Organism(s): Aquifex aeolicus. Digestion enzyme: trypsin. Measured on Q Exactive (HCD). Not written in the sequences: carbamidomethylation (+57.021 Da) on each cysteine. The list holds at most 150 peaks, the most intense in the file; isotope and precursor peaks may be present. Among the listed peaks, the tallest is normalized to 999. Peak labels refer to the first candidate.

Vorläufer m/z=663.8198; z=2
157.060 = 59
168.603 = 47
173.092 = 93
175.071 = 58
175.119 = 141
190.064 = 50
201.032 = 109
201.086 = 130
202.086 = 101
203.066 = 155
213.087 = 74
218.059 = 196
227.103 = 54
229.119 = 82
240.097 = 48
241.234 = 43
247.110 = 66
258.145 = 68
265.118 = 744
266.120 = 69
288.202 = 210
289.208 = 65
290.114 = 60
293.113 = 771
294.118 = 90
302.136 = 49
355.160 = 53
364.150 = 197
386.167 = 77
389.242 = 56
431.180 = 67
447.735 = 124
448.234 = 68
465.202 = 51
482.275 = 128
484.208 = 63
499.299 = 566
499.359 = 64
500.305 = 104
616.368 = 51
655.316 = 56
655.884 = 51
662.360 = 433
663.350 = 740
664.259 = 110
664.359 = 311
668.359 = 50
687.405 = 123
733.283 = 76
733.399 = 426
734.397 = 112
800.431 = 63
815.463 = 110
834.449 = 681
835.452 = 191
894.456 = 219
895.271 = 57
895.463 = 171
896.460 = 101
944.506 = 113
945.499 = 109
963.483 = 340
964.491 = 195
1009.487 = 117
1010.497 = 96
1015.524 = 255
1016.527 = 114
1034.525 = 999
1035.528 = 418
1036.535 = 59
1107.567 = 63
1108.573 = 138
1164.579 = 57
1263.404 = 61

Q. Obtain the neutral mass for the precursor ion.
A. Mass (neutral) 1325.625 Da, computed as (m/z − 1.00728) × 2.

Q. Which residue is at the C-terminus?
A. R, arginine.

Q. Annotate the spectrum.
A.
| m/z | ion |
|---|---|
| 173.092 | int(TA) |
| 175.119 | y1+ |
| 201.086 | int(EA) |
| 265.118 | a2+ |
| 266.120 | a2+ isotope |
| 288.202 | y2+ |
| 289.208 | y2+ isotope |
| 293.113 | b2+ |
| 294.118 | b2+ isotope |
| 302.136 | int(AET) |
| 364.150 | b3+ |
| 431.180 | int(EAET) |
| 465.202 | int(ETAY) |
| 482.275 | y4-NH3+ |
| 499.299 | y4+ |
| 500.305 | y4+ isotope |
| 733.399 | y6+ |
| 734.397 | y6+ isotope |
| 834.449 | y7+ |
| 835.452 | y7+ isotope |
| 963.483 | y8+ |
| 964.491 | y8+ isotope |
| 1034.525 | y9+ |
| 1035.528 | y9+ isotope |
| 1036.535 | y9+ 2nd isotope |

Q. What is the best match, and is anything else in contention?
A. YEAETAYPNIR
Assignment confidence: 0.99

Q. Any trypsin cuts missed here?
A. Missed sites: 0.